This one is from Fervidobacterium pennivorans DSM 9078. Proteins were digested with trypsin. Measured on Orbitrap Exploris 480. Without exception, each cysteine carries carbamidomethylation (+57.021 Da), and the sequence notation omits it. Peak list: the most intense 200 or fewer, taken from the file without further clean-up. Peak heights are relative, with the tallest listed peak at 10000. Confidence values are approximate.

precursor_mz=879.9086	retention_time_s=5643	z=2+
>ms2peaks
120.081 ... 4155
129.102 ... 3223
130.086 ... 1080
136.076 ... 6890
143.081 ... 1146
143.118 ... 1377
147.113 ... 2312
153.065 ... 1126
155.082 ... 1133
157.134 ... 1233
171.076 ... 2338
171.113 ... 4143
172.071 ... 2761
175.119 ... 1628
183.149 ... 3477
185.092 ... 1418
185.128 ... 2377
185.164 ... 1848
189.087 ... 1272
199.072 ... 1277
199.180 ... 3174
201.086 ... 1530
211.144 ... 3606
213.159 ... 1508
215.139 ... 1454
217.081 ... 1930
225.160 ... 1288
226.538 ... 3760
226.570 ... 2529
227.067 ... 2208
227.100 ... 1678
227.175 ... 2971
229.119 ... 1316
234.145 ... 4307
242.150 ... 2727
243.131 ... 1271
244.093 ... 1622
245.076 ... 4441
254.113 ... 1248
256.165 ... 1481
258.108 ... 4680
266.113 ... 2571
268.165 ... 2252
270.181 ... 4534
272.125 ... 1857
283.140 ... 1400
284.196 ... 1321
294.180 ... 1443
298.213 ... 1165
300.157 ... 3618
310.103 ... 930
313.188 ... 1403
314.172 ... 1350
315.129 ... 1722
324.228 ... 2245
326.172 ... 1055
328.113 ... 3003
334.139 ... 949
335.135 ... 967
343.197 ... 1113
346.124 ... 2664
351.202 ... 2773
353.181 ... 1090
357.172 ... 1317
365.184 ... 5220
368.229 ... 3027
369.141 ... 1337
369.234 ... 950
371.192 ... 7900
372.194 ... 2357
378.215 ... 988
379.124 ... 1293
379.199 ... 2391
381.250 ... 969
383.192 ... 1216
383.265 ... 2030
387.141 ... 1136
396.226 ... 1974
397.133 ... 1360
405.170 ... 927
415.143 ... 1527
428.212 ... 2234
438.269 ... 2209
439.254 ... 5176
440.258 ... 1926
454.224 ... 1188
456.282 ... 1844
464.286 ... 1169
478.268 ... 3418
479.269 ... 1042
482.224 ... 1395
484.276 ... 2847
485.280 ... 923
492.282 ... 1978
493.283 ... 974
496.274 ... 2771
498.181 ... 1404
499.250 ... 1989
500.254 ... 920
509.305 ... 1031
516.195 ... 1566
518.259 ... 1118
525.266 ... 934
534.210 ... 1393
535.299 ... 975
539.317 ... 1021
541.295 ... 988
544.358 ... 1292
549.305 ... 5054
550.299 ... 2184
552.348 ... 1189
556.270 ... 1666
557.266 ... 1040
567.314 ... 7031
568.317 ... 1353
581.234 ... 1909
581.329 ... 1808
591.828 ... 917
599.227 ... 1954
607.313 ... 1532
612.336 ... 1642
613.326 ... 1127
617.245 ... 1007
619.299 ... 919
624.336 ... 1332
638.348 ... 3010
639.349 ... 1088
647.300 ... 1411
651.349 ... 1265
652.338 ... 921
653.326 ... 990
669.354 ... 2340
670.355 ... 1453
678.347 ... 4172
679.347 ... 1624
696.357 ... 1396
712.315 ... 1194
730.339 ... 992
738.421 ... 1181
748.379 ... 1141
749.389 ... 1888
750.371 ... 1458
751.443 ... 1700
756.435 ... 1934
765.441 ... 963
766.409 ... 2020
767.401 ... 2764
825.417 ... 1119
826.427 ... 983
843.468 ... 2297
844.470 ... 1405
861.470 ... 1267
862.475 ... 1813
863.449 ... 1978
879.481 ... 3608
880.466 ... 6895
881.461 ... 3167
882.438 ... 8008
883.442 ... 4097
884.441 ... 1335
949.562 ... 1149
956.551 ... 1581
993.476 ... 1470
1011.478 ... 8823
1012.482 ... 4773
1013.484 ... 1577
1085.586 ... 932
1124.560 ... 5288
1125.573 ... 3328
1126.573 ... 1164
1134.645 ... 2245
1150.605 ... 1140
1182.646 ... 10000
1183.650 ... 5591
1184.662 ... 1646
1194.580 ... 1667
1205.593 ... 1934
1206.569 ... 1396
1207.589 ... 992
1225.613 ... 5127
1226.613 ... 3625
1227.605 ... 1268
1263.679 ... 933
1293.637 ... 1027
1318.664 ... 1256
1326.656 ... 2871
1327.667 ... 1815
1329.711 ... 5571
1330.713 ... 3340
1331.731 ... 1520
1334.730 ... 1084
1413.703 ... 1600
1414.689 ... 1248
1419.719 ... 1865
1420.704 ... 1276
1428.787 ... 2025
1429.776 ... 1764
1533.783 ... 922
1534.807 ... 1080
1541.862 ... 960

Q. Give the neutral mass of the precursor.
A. 1757.803 Da, the result of (m/z minus 1.00728) times 2.

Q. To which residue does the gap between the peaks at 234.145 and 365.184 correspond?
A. They sit 131.039 apart, and that matches methionine (M) (residue mass 131.040).

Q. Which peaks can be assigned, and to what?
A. 147.113 y(1), 234.145 y(2), 365.184 y(3), 478.268 y(4), 549.305 y(5), 678.347 y(6), 825.417 y(7), 882.438 y(8), 1011.478 y(9), 1124.560 y(10), 1225.613 y(11), 1326.656 y(12), 1413.703 y(13), 245.076 b(2), 346.124 b(3), 129.102 y(1)-H2O, 130.086 y(1)-NH3, 993.476 y(9)-H2O, 227.067 b(2)-H2O, 328.113 b(3)-H2O, 415.143 b(4)-H2O, 516.195 b(5)-H2O, 617.245 b(6)-H2O, 217.081 a(2), 300.157 internal LEG, 314.172 internal EAL, 334.139 internal EGF, 120.081 imm. F, 479.269 y(4) isotope, 679.347 y(6) isotope, 826.427 y(7) isotope, 883.442 y(8) isotope, 884.441 y(8) 2nd isotope, 1012.482 y(9) isotope, 1013.484 y(9) 2nd isotope, 1125.573 y(10) isotope, 1126.573 y(10) 2nd isotope, 1226.613 y(11) isotope, 1327.667 y(12) isotope

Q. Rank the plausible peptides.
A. EDTSTTLEGFEALMSK
Probability correct: 99%
Probable second peptide in the scan: GNYSFGLTEQLVFPEISPDQIKR, charge 3, m/z 880.12; its peaks: 172.071 b(2), 175.119 y(1), 335.135 b(3), 544.358 y(4), 756.435 y(6), 843.468 y(7), 956.551 y(8), 1085.586 y(9), 1182.646 y(10), 1329.711 y(11), 1428.787 y(12), 1541.862 y(13)